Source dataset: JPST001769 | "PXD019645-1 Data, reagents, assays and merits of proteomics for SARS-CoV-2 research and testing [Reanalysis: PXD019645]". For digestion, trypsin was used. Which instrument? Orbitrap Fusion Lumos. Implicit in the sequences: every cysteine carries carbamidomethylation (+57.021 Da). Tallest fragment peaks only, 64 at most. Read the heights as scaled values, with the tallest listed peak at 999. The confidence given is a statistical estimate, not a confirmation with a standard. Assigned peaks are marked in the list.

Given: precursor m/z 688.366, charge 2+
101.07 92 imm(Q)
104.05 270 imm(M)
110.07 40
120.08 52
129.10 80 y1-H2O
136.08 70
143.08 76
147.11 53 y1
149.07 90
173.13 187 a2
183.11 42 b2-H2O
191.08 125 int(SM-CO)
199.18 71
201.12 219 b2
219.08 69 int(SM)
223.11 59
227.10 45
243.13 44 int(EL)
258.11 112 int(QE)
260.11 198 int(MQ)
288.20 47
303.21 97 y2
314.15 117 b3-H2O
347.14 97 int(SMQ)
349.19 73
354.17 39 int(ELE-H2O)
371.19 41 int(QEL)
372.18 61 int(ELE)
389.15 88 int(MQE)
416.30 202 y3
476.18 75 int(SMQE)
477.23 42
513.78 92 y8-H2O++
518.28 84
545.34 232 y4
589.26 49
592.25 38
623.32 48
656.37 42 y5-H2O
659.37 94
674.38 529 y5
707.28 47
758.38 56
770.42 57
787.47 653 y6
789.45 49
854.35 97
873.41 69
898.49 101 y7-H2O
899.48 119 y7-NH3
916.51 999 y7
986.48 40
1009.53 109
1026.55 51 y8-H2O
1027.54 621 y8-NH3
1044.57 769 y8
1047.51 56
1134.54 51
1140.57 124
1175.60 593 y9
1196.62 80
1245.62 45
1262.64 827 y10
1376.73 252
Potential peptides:
1. ISMQELEELRK (high, 99%)
PTMs: none
Elemental formula: C58H102N16O20S
Theoretical neutral mass: 1374.7177 Da
Explained intensity: 79%
Neutral mass: 1374.717 Da